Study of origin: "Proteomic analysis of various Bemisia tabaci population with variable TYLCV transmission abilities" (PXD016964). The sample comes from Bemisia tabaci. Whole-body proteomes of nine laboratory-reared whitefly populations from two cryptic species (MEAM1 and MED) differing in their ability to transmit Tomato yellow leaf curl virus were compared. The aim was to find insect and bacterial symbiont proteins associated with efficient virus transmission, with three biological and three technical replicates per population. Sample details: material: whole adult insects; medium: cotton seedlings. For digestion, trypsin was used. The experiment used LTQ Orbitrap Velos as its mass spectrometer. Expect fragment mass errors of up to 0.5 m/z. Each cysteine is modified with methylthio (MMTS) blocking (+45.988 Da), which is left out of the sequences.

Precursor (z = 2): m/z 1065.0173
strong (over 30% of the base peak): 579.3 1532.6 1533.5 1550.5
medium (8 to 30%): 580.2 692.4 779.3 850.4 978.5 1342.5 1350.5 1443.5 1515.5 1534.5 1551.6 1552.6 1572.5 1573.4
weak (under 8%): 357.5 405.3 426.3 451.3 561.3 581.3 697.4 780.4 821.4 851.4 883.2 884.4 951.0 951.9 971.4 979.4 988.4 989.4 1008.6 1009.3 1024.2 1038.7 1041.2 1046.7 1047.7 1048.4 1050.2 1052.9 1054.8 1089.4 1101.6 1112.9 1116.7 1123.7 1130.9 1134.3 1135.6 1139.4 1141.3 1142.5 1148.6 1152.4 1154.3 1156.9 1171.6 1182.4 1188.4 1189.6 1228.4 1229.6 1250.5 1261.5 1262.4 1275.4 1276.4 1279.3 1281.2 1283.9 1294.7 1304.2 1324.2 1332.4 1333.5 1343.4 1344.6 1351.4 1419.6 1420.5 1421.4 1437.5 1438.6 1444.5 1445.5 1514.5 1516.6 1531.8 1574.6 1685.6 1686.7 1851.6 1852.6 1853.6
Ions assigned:
579.3,y5
692.4,y6
779.3,y7
850.4,y8
978.5,y9
1141.3,y10
1228.4,y11
1342.5,y12
1443.5,y13
1572.5,y14
1685.6,y15
988.4,b10
1279.3,b12
1350.5,b13
1437.5,b14
1550.5,b15
883.2,b9-H2O
884.4,b9-NH3
971.4,b10-NH3
1134.3,b11-NH3
1261.5,b12-H2O
1262.4,b12-NH3
1332.4,b13-H2O
1333.5,b13-NH3
1419.6,b14-H2O
1532.6,b15-H2O
580.2,y5 isotope
780.4,y7 isotope
851.4,y8 isotope
979.4,y9 isotope
989.4,b10 isotope
1229.6,y11 isotope
1343.4,y12 isotope
1351.4,b13 isotope
1438.6,b14 isotope
1444.5,y13 isotope
1533.5,b15-H2O isotope
1551.6,b15 isotope
1573.4,y14 isotope
Sequences that fit:
  AGSDIIETNSYQASIPGFMK [very high]
Chemical formula: C93H145N23O32S | Calculated mass: 2128.0147 Da | Precursor error: +2.5 ppm | Bonds covered: 11 of 19 | Source protein: Hcy-binding domain-containing protein (BEMITA_LOCUS318, A0A9N9ZYK9) | Taxon: Bemisia tabaci | Neutral mass: 2128.020 Da | Stretches of unproven order: A1-I5, P16-K20